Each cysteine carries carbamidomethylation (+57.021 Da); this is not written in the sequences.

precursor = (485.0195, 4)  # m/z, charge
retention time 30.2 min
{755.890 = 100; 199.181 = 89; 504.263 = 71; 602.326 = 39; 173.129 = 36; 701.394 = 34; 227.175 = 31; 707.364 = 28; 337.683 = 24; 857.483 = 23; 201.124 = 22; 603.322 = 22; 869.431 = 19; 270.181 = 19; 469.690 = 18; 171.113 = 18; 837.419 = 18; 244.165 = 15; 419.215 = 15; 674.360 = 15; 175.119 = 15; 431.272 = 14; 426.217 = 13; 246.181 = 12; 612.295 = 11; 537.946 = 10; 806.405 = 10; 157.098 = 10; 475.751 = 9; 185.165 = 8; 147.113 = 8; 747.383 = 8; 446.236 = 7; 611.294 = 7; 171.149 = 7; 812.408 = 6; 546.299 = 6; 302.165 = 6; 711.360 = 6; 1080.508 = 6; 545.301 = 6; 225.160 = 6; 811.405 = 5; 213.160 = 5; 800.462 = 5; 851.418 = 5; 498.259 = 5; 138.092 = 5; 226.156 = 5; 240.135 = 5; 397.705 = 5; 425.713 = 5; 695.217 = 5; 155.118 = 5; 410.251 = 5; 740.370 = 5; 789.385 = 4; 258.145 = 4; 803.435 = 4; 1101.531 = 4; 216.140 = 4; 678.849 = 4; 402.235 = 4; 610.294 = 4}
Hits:
1) LIVTPGVRPAGSDAGDQKR, near certain
Formula: C82H141N27O27; Precursor error: -0.1 ppm; Cleavages seen: 12 of 18; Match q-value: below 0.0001; Protein match: Orotidine 5'-phosphate decarboxylase (pyrF, A1AY33); Protein's organism: Paracoccus denitrificans; Residues whose order the peaks leave open: V7-R8, P9-S12, Q17-K18
Peak identities: 157.098 int GV, 173.129 int VT-28, 175.119 y(1), 185.165 int IV-28, 199.181 a(2), 201.124 int VT, 213.160 int IV, 216.140 y(3)^2, 227.175 b(2), 302.165 y(5)^2, 337.683 y(6)^2, 410.251 int PGVR, 431.272 y(3), 504.263 y(15)^3, 537.946 y(16)^3, 546.299 y(4), 603.322 y(5), 674.360 y(6), 678.849 y(13)^2, 707.364 y(14)^2, 747.383 y(15)-17^2, 755.890 y(15)^2, 789.385 y(7), 1101.531 y(11)
Probable co-eluting peptide: IGVVGVNGAGK [z=2] - 147.113 y(1), 171.113 b(2), 270.181 b(3), 446.236 y(5), 545.301 y(6), 602.326 y(7), 701.394 y(8), 800.462 y(9), 857.483 y(10)

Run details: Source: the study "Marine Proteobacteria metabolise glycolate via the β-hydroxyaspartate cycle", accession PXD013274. The biological source of the sample is Paracoccus denitrificans PD1222. Sample conditions: strain: PD1222; material: cells; time: mid-exponential phase; extract: SDS lysate, tryptic peptides (SP3). Proteins were cut into peptides with trypsin. MS instrument: Q Exactive.